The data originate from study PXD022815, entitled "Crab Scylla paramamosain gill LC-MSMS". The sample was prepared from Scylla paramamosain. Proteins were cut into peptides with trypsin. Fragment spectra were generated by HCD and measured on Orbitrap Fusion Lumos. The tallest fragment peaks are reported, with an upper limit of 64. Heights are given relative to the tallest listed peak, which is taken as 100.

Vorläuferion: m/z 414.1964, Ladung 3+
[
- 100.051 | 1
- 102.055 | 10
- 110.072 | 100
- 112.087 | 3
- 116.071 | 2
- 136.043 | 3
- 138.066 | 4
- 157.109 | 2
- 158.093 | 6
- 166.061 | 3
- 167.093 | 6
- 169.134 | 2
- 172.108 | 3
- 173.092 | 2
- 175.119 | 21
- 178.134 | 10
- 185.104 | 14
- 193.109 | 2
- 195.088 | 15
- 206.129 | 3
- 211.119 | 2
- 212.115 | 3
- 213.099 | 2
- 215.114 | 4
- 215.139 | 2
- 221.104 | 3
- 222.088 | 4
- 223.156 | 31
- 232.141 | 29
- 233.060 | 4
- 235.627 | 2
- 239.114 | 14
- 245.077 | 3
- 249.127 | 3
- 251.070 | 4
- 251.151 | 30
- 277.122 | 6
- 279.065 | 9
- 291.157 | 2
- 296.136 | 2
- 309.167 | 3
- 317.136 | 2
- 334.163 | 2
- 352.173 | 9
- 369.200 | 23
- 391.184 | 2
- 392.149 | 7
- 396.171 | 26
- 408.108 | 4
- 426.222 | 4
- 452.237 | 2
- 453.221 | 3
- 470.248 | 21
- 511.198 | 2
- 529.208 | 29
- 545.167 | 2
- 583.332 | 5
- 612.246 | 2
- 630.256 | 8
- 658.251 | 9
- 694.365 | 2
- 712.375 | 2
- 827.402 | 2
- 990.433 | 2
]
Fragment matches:
imm E: 102.06
imm H: 110.07
imm R-NH3: 112.09
y1-H2O: 157.11
y1-NH3: 158.09
internal HG-CO: 167.09
y1: 175.12
y3^2+: 185.10
internal HG: 195.09
internal TH-CO: 211.12
y2-NH3: 215.11
internal LT: 215.14
internal TH-H2O: 221.10
a2: 223.16
y2: 232.14
y4^2+: 235.63
internal TH: 239.11
internal DE: 245.08
internal LM(+31.99)-CO: 249.13
internal M(+31.99)D-CO: 251.07
b2: 251.15
internal LM(+31.99): 277.12
internal M(+31.99)D: 279.07
internal THG: 296.14
y3-NH3: 352.17
y3: 369.20
internal LM(+31.99)D: 392.15
b3-H2O: 396.17
internal M(+31.99)DE: 408.11
y4-H2O: 452.24
y4-NH3: 453.22
y4: 470.25
b4-H2O: 511.20
b4: 529.21
y5: 583.33
a5: 630.26
b5: 658.25
y6-H2O: 694.37
y6: 712.38
y7: 827.40
y8: 990.43
Possible identities:
- HLM(+31.99)DELTHGR: 0.90
PTMs: dioxidation on M3 | Chemical formula: C50H81N17O18S | Mass error: +0.6 ppm | Share of listed intensity explained: 88% | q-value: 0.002 | Precursor neutral mass: 1239.567 Da | Order not shown by the fragments: H1-L2